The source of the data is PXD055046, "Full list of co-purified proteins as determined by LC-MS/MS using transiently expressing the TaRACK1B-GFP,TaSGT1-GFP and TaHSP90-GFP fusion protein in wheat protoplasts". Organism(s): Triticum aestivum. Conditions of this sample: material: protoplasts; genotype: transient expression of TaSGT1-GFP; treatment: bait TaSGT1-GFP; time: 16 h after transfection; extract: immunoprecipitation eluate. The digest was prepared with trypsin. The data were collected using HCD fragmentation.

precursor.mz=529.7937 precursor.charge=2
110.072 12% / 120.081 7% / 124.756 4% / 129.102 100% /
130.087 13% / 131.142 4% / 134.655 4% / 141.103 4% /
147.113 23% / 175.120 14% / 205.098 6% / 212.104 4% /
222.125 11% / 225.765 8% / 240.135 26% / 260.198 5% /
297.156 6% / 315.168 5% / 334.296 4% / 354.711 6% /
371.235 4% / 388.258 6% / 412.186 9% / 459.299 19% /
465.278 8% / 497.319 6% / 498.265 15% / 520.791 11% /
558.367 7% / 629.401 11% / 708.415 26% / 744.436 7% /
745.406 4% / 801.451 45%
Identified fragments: 129.102: y1-H2O+, 130.087: y1-NH3+, 147.113: y1+, 240.135: b2-H2O+, 260.198: y2+, 297.156: b3-H2O+, 315.168: b3+, 371.235: y3-NH3+, 388.258: y3+, 412.186: b4-H2O+, 459.299: y4+, 465.278: y9++, 520.791: precursor-H2O++, 558.367: y5+, 629.401: y6+, 744.436: y7+, 801.451: y8+
Peptide: EKGDAVAQLK
Confidence: 0.99
PTMs: none; Molecular formula: C45H79N13O16; Theoretical neutral mass: 1057.5768 Da; Matched intensity: 69%; Bonds covered: 9 of 9; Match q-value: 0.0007; Precursor neutral mass: 1057.573 Da; Order not shown by the fragments: none